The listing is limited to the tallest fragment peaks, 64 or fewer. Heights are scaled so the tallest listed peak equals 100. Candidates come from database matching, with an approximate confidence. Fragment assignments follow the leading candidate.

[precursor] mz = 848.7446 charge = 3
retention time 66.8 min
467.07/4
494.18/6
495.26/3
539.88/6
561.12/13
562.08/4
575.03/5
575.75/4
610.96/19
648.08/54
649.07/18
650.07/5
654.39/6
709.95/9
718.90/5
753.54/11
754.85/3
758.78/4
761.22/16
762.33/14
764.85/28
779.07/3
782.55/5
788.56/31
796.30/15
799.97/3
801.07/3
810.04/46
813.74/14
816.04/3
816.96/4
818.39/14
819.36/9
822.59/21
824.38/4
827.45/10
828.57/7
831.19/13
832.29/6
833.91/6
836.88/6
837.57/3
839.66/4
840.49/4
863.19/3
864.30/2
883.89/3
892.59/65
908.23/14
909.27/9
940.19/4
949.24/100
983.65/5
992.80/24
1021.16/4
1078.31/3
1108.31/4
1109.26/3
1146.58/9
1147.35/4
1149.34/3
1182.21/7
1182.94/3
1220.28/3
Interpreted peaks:
m/z 949.24: b(17) 2+
m/z 892.59: b(16) 2+
m/z 648.08: y(5)
m/z 810.04: b(15)-H2O 2+
m/z 992.80: b(18) 2+
m/z 610.96: b(11) 2+
m/z 649.07: y(5) isotope
m/z 761.22: y(6)
m/z 908.23: y(7)
m/z 561.12: y(4)
m/z 709.95: b(13)-H2O 2+
m/z 1146.58: b(20) 2+
m/z 909.27: y(7) isotope
m/z 494.18: b(2)
m/z 718.90: b(13) 2+
m/z 562.08: y(4) isotope
m/z 1108.31: y(9)
m/z 1078.31: b(9)
m/z 1149.34: b(10)
m/z 863.19: b(6)
m/z 1109.26: y(9) isotope
m/z 495.26: b(2) isotope
Match: [TMT6plex]-YTPSGQSGAAASESLFISNH[Carbamidomethyl]AY
Est. probability: 70%

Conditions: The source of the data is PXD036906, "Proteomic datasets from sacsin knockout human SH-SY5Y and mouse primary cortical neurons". Sample: Mus musculus. Enzyme: trypsin. The technique used to fragment the peptides was CID. Fragment masses are of low resolution, good to about 0.5 m/z.